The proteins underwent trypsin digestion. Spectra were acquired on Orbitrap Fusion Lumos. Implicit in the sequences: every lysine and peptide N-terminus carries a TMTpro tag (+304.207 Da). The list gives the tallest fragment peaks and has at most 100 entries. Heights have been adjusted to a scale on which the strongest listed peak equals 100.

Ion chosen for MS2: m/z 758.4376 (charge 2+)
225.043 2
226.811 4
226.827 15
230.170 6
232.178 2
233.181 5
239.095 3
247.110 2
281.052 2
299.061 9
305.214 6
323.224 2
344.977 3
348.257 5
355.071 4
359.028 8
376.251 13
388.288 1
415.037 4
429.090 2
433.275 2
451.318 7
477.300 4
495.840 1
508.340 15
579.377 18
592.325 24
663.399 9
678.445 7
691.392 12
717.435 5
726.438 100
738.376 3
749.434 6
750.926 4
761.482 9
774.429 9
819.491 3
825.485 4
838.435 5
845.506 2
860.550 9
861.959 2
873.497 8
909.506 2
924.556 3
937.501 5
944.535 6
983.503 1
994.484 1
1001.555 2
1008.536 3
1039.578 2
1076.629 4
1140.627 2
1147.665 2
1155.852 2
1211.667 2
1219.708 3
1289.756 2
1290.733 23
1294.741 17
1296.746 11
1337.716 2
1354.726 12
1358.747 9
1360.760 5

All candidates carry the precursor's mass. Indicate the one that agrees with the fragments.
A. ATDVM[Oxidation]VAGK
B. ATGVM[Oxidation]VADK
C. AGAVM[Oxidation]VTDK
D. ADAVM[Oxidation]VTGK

Chosen: A (ATDVM[Oxidation]VAGK). Count of matched b and y ions: 15 for A, 5 for B, 4 for C and 5 for D.

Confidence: 99%
Assignments:
  451.318 y_1
  508.340 y_2
  579.377 y_3
  678.445 y_4
  825.485 y_5
  924.556 y_6
  1039.578 y_7
  1140.627 y_8
  376.251 b_1
  477.300 b_2
  592.325 b_3
  691.392 b_4
  838.435 b_5
  937.501 b_6
  1008.536 b_7
  761.482 y_5-CH4SO
  860.550 y_6-CH4SO
  1076.629 y_8-CH4SO
  774.429 b_5-CH4SO
  873.497 b_6-CH4SO
  944.535 b_7-CH4SO
  1001.555 b_8-CH4SO
  348.257 a_1
  663.399 a_4
  909.506 a_6
  726.438 parent-CH4SO++
  749.434 parent-H2O++
  305.214 intact tag